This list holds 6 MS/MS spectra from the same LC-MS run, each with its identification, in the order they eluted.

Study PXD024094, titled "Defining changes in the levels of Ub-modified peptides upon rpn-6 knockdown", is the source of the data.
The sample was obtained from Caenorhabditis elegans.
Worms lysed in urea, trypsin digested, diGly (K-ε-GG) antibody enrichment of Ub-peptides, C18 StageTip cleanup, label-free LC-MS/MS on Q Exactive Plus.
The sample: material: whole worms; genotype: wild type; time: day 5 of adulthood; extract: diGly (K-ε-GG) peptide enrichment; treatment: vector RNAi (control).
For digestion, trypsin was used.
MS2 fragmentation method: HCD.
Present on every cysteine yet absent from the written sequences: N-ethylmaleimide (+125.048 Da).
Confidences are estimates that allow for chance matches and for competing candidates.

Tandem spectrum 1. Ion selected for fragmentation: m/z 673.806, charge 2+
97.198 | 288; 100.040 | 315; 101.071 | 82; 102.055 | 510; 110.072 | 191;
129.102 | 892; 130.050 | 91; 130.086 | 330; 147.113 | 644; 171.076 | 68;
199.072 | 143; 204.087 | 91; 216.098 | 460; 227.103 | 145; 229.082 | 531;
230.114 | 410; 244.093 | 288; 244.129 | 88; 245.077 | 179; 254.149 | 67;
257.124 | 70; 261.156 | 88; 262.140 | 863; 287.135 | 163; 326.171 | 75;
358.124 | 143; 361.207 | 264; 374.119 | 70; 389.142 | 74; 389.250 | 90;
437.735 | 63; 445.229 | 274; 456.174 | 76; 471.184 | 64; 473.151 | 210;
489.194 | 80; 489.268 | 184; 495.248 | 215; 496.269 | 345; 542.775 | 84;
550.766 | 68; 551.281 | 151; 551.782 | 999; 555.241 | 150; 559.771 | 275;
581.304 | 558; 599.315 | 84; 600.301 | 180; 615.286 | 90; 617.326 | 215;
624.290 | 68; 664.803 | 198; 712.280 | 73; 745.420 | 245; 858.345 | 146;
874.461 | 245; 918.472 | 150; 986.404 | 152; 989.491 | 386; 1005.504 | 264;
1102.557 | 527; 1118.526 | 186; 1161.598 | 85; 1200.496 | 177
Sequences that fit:
#1 (+42.01)-GEEDEKQQVDK (very high)
Peak labels:
147.113 y1+
262.140 y2+
361.207 y3+
489.268 y4+
617.326 y5+
745.420 y6+
874.461 y7+
437.735 y7++
989.491 y8+
495.248 y8++
1118.526 y9+
559.771 y9++
624.290 y10++
100.040 b1+
229.082 b2+
358.124 b3+
473.151 b4+
858.345 b7+
986.404 b8+
1200.496 b10+
129.102 y1-H2O+
130.086 y1-NH3+
244.129 y2-H2O+
599.315 y5-H2O+
600.301 y5-NH3+
550.766 y9-H2O++
615.286 y10-H2O++
712.280 b6-H2O+
664.803 precursor-H2O++
245.077 ED internal
257.124 QQ internal
374.119 EED internal
101.071 immonium Q
102.055 immonium E

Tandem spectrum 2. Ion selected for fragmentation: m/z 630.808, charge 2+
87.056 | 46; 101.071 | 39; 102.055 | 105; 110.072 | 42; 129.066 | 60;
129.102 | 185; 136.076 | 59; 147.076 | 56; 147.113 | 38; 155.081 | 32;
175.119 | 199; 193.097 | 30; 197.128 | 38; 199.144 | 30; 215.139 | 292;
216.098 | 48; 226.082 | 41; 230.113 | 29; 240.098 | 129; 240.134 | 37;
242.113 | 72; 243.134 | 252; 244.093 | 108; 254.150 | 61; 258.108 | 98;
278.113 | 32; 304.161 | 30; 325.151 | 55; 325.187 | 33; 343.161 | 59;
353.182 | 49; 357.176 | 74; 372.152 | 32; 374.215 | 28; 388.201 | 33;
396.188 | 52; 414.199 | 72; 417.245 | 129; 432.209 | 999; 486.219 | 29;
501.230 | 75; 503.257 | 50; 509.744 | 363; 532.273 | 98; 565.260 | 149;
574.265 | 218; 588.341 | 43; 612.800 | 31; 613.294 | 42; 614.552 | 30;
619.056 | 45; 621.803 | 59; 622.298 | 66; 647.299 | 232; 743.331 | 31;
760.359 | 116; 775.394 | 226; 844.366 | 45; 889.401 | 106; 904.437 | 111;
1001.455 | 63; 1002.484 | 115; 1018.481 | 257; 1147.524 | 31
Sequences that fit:
#1 LENEKDDLER (very high)
Peak labels:
175.119 y1+
304.161 y2+
417.245 y3+
532.273 y4+
647.299 y5+
775.394 y6+
388.201 y6++
904.437 y7+
1018.481 y8+
509.744 y8++
1147.524 y9+
574.265 y9++
243.134 b2+
357.176 b3+
486.219 b4+
844.366 b7+
1001.455 y8-NH3+
501.230 y8-NH3++
565.260 y9-H2O++
215.139 a2+
621.803 precursor-H2O++
622.298 precursor-NH3++
216.098 EN-CO internal
226.082 EN-H2O internal
244.093 EN internal
87.056 immonium N
102.055 immonium E

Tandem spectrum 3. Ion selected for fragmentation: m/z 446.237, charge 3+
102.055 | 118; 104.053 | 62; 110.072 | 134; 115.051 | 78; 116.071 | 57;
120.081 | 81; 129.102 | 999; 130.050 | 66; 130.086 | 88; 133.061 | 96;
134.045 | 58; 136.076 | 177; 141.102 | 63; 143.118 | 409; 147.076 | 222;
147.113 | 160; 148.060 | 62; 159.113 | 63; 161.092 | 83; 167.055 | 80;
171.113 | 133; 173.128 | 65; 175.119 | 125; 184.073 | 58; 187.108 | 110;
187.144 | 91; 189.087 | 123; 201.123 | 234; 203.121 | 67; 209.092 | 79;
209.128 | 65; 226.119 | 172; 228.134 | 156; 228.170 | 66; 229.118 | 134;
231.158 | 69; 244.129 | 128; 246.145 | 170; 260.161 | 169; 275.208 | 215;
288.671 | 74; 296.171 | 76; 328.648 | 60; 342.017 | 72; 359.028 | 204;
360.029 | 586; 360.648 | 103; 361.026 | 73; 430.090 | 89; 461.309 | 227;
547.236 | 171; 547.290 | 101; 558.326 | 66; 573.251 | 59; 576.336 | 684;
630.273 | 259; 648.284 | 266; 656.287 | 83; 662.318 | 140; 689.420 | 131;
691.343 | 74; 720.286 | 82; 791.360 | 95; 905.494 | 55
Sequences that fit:
#1 DKTSDTLDSVKK (very high)
Peak labels:
147.113 y1+
275.208 y2+
461.309 y4+
231.158 y4++
576.336 y5+
288.671 y5++
689.420 y6+
905.494 y8+
547.290 y10++
244.129 b2+
547.236 b5+
648.284 b6+
129.102 y1-H2O+
130.086 y1-NH3+
558.326 y5-H2O+
226.119 b2-H2O+
630.273 b6-H2O+

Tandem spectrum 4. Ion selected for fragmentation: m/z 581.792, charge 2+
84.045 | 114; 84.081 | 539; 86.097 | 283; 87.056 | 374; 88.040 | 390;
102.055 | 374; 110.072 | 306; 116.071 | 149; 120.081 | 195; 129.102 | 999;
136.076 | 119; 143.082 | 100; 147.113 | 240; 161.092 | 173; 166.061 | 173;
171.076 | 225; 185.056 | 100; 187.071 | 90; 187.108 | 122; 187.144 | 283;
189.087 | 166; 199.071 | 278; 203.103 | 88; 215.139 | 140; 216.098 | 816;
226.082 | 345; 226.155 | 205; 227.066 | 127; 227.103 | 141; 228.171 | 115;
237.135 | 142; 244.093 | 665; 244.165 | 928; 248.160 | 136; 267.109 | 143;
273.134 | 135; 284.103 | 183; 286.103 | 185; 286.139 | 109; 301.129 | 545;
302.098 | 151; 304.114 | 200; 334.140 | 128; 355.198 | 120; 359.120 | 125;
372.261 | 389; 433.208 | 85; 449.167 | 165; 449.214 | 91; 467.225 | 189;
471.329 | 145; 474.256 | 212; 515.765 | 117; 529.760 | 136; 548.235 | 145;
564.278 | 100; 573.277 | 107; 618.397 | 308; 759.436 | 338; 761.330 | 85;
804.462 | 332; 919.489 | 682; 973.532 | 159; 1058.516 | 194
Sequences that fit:
#1 NEDGEFVKPK (very high)
Peak labels:
147.113 y1+
244.165 y2+
372.261 y3+
471.329 y4+
618.397 y5+
804.462 y7+
919.489 y8+
244.093 b2+
359.120 b3+
129.102 y1-H2O+
226.155 y2-H2O+
515.765 y9-H2O++
226.082 b2-H2O+
227.066 b2-NH3+
87.056 a1+
216.098 a2+
573.277 precursor-NH3++
302.098 EDG internal
334.140 GEF internal
433.208 GEFV internal
449.167 DGEF internal
84.045 immonium E-H2O
84.081 immonium K-NH3
88.040 immonium D
102.055 immonium E
120.081 immonium F

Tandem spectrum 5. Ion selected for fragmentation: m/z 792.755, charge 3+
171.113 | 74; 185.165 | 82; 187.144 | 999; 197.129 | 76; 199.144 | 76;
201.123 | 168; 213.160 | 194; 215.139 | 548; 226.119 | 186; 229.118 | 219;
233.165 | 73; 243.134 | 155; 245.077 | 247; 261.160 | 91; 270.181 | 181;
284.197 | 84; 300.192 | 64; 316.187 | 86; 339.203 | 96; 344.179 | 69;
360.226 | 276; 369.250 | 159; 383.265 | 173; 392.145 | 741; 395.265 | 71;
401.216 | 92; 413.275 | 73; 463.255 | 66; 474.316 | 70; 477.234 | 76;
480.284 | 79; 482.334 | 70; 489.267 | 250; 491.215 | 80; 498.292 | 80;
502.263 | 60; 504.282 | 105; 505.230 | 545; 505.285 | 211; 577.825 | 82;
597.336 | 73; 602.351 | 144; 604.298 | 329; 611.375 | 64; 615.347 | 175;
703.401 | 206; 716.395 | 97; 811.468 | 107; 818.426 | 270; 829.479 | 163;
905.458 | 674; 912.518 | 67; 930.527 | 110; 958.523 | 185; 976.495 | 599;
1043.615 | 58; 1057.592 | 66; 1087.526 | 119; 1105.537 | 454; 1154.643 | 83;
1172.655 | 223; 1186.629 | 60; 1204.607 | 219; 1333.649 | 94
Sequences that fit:
#1 TLTGK(+114.04)TITLEVEASDTIENVK (very high)
Peak labels:
360.226 y3+
489.267 y4+
602.351 y5+
703.401 y6+
818.426 y7+
905.458 y8+
976.495 y9+
1105.537 y10+
1204.607 y11+
1333.649 y12+
215.139 b2+
316.187 b3+
615.347 b5+
716.395 b6+
829.479 b7+
930.527 b8+
1043.615 b9+
1172.655 b10+
1087.526 y10-H2O+
197.129 b2-H2O+
597.336 b5-H2O+
811.468 b7-H2O+
912.518 b8-H2O+
1154.643 b10-H2O+
577.825 b10-H2O++
187.144 a2+
201.123 EV-CO internal
229.118 EV internal
243.134 LE internal
344.179 TLE internal
401.216 TGK(+114.04) internal
502.263 TGK(+114.04)T internal

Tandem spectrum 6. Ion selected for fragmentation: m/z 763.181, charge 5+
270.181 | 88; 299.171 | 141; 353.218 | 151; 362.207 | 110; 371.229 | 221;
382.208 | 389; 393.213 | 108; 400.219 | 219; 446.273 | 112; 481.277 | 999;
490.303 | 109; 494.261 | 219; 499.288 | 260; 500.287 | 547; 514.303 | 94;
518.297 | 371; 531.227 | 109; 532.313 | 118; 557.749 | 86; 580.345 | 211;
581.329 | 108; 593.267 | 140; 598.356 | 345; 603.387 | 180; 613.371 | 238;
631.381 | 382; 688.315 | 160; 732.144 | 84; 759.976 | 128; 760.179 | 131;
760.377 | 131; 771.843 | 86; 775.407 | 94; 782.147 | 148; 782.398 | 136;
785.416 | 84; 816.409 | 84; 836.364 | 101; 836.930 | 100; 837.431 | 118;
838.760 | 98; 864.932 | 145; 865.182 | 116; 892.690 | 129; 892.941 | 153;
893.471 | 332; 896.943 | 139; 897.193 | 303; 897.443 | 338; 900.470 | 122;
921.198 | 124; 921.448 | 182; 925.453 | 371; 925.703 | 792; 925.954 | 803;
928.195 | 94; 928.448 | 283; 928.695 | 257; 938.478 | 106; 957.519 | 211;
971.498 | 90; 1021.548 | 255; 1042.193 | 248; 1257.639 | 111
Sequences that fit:
#1 INEGHHPDVDAIEDEVQKLNVRWENVNSQIASR (high)
Peak labels:
446.273 y4+
775.407 y7+
836.930 y14++
893.471 y15++
957.519 y16++
1021.548 y17++
1257.639 y21++
838.760 y21+++
938.478 y24+++
971.498 y25+++
1042.193 y27+++
688.315 b6+
557.749 b10++
593.267 b11++
771.843 b14++
836.364 b15++
837.431 y14++ M+1